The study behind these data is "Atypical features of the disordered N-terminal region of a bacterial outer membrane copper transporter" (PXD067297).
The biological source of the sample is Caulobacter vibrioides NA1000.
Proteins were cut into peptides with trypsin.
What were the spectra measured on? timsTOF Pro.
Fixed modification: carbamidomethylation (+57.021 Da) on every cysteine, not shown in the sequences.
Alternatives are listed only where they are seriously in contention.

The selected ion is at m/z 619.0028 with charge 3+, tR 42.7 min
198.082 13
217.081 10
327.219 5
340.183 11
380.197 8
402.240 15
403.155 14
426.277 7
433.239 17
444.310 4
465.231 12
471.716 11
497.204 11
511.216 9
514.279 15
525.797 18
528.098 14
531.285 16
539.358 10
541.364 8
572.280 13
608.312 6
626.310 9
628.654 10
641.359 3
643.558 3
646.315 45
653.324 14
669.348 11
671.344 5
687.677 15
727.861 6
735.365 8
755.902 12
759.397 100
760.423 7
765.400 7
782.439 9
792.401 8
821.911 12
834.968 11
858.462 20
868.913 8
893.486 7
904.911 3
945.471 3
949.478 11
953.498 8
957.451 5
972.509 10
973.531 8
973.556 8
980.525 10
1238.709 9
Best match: IVGGVLDQTNVLDEAGVR
Chance of being right: 99%
Elemental formula: C79H135N23O28
Theoretical neutral mass: 1853.9847 Da
Explained intensity: 42%
Cleavages seen: 10 of 17
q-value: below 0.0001
Protein match: Large ribosomal subunit protein uL10 (rplJ, B8GZW1)
Residues whose order the peaks leave open: I1-V2, G3-V5, D7-Q8, A15-R18
Labelled peaks: y4 = 402.24, y5 = 531.29, y6 = 646.32, y7 = 759.40, y7++ = 380.20, y8 = 858.46, y9 = 972.51, y16++ = 821.91, b5 = 426.28, b6 = 539.36, b8 = 782.44, y14-H2O++ = 755.90, b8-NH3 = 765.40